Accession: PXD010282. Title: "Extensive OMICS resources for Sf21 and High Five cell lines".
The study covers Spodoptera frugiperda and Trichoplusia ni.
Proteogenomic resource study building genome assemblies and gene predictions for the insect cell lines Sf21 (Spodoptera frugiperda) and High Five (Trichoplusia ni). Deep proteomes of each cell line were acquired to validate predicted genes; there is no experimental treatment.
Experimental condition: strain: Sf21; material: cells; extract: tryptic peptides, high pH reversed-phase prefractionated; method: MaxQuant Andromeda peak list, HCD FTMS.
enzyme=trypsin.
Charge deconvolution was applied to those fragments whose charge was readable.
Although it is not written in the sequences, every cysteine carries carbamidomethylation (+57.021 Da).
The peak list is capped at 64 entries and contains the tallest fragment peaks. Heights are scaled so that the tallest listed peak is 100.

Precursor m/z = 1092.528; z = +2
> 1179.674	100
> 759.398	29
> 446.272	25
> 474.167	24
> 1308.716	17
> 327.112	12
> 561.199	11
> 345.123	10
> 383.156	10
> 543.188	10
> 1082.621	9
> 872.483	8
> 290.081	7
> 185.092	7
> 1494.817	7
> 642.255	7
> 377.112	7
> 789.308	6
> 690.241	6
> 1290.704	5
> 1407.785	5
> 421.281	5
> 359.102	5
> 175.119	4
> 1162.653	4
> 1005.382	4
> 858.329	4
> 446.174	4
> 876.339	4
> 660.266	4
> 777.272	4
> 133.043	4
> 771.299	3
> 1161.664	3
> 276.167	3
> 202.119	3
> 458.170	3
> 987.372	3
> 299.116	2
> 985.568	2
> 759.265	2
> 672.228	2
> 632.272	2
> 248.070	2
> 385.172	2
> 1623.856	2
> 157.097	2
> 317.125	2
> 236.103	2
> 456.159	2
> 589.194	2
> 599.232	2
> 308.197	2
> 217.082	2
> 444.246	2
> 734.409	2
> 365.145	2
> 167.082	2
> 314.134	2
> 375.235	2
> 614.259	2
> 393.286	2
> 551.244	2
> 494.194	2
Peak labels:
ion	m/z
Imm-C(cam)	133.043
internal-PS-CO	157.097
internal-PS-H2O	167.082
y(1)	175.119
internal-PS	185.092
b(2)	217.082
internal-SC	248.070
y(2)	276.167
internal-CE	290.081
internal-PPL	308.197
b(3)	314.134
internal-PSC-H2O	327.112
internal-PSC	345.123
internal-SCE-H2O	359.102
y(3)	375.235
internal-SCE	377.112
b(4)-H2O	383.156
internal-PTDA	385.172
internal-PPLL	421.281
y(4)	446.272
internal-PSCE	474.167
b(5)-H2O	543.188
b(5)	561.199
internal-PSCESV	660.266
b(6)-H2O	672.228
b(6)	690.241
b(7)-H2O	759.265
y(7)	759.398
b(7)	777.272
b(8)-H2O	858.329
y(8)	872.483
b(8)	876.339
y(9)	985.568
b(9)-H2O	987.372
b(9)	1005.382
y(10)	1082.621
y(11)-H2O	1161.664
y(11)-NH3	1162.653
y(11)	1179.674
y(12)-H2O	1290.704
y(12)	1308.716
y(13)	1407.785
y(14)	1494.817
y(15)	1623.856
ID: TDPSCESVEPPLLPTDAVTR
Confidence: 99%
Modified residues: only the fixed ones
Molecular formula: C92H150N24O35S
Monoisotopic mass: 2183.0416 Da
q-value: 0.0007
Precursor neutral mass: 2183.041 Da